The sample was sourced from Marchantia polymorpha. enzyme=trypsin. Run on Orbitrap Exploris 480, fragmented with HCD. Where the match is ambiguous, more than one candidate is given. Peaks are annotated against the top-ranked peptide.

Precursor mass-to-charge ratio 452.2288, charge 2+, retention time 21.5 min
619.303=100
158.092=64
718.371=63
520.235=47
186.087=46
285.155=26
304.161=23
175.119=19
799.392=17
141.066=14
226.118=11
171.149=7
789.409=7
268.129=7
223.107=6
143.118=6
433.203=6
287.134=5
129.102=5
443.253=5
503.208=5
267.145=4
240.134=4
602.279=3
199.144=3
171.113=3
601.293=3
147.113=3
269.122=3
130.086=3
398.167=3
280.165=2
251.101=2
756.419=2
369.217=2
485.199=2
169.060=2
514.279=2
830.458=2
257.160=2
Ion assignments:
y1 +R: 175.119
y2 +E: 304.161
y3 +E: 433.203
y4 +S: 520.235
y5 +V: 619.303
y6 +V: 718.371
y7 +A: 789.409
b2 +NA: 186.087
b3 +V: 285.155
y2-NH3: 287.134
y4-NH3: 503.208
y5-H2O: 601.293
y5-NH3: 602.279
b2-NH3: 169.060
b3-H2O: 267.145
b3-NH3: 268.129
a2: 158.092
a3: 257.160
internal AV-CO: 143.118
internal AV: 171.113
internal VV-CO: 171.149
internal VV: 199.144
Leading candidate: NAVVSEER
Est. probability: 99%
Modifications: none
Molecular formula: C36H62N12O15
Calculated mass: 902.4458 Da
Share of listed intensity explained: 84%
Bond coverage: 7 of 7
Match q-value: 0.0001
Observed mass: 902.443 Da
Residues the ladder does not order: none